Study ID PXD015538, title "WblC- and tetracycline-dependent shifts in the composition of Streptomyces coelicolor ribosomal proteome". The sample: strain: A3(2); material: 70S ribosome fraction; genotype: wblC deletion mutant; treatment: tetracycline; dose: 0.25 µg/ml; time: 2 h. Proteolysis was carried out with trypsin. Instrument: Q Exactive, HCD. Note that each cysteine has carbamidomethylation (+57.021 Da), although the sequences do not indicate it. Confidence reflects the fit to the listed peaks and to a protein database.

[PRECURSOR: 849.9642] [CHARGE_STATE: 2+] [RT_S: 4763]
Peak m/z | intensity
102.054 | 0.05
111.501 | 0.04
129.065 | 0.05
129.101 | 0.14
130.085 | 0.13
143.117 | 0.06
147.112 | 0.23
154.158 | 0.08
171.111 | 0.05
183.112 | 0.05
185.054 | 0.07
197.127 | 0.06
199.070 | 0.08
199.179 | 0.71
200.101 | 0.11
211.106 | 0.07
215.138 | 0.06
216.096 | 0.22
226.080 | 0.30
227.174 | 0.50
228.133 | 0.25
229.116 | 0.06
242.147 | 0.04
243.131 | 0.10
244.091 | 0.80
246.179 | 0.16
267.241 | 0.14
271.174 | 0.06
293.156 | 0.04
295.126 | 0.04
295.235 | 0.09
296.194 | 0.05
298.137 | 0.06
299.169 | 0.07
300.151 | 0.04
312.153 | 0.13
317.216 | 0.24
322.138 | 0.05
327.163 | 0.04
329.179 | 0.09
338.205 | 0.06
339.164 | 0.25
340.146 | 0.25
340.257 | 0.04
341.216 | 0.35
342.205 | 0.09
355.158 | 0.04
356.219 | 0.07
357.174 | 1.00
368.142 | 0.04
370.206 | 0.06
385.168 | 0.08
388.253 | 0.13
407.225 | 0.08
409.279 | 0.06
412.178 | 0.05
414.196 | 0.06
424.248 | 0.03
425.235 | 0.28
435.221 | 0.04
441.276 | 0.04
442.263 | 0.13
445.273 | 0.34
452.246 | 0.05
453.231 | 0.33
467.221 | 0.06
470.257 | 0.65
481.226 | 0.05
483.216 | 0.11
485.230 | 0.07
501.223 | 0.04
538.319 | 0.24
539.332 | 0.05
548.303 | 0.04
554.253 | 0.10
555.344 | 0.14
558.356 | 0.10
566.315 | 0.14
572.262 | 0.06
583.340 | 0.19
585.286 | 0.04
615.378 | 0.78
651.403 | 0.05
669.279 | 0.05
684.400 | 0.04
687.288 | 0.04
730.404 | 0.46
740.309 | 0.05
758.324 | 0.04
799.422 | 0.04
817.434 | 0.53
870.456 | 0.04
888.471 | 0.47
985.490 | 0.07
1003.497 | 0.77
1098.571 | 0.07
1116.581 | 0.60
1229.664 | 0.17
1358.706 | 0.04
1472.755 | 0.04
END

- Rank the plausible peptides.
  LLNELLDASN(deam)GLGAAVK (prob. 99%)

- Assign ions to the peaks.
  147.112 (y1), 246.179 (y2), 317.216 (y3), 388.253 (y4), 445.273 (y5), 558.356 (y6), 615.378 (y7), 730.404 (y8), 817.434 (y9), 888.471 (y10), 1003.497 (y11), 1116.581 (y12), 1229.664 (y13), 1358.706 (y14), 1472.755 (y15), 227.174 (b2), 341.216 (b3), 470.257 (b4), 583.340 (b5), 129.101 (y1-H2O), 130.085 (y1-NH3), 799.422 (y9-H2O), 870.456 (y10-H2O), 985.490 (y11-H2O), 1098.571 (y12-H2O), 452.246 (b4-H2O), 453.231 (b4-NH3), 566.315 (b5-NH3), 199.179 (a2), 442.263 (a4), 555.344 (a5), 129.065 (internal GA), 143.117 (internal GL-CO), 171.111 (internal GL), 200.101 (internal GAA), 215.138 (internal EL-CO), 216.096 (internal NE-CO), 226.080 (internal NE-H2O), 228.133 (internal LN), 229.116 (internal LD), 242.147 (internal LGA), 243.131 (internal EL), 244.091 (internal NE), 299.169 (internal GLGA), 300.151 (internal LDA), 339.164 (internal LNE-H2O), 357.174 (internal LNE), 102.054 (imm E)

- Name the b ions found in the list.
  b2, b3, b4 and b5.

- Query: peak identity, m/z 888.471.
  Identity of m/z 888.471: y10 - the last 10 residues (ASNGLGAAVK), charge 1+.

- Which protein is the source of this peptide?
  Small ribosomal subunit protein uS7 (rspG, Q9L0K4), residues 120 to 136.

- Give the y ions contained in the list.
  y1, y2, y3, y4, y5, y6, y7, y8, y9, y10, y11, y12, y13, y14 and y15.